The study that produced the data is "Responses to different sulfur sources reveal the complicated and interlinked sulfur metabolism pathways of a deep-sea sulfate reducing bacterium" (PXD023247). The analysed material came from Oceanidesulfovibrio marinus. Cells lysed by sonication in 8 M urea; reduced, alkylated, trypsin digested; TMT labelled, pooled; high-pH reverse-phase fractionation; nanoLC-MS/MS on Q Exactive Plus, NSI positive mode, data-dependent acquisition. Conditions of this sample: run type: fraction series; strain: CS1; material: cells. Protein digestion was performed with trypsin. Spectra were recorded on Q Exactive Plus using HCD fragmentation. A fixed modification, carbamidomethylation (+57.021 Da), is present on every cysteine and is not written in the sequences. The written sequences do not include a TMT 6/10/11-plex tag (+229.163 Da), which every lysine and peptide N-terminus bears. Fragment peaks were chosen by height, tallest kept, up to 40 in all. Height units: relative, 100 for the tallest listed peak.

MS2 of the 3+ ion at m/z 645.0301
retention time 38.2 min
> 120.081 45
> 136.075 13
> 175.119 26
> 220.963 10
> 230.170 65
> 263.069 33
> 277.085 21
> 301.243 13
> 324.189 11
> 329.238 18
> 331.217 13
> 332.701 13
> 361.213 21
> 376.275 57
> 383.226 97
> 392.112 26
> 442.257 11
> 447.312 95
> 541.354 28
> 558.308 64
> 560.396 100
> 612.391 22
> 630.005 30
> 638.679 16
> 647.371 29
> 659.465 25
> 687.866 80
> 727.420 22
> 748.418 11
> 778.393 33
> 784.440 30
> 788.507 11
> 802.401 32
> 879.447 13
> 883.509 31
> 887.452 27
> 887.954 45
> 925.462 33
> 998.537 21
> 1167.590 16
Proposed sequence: TPIADGVDM(+15.99)EVIAK - firm
Bonds covered: 12 of 13; From protein: ATP-dependent zinc metalloprotease FtsH (ftsH, A0ABX6NET4); Precursor neutral mass: 1932.068 Da
Matched peaks: 376.28: y1, 447.31: y2, 560.40: y3, 659.47: y4, 788.51: y5, 331.22: b1, 541.35: b3, 612.39: b4, 727.42: b5, 784.44: b6, 883.51: b7, 998.54: b8, 687.87: y11-H2O²⁺, 263.07: int(DM(+15.99)), 277.09: int(M(+15.99)E), 392.11: int(DM(+15.99)E), 230.17: whole tag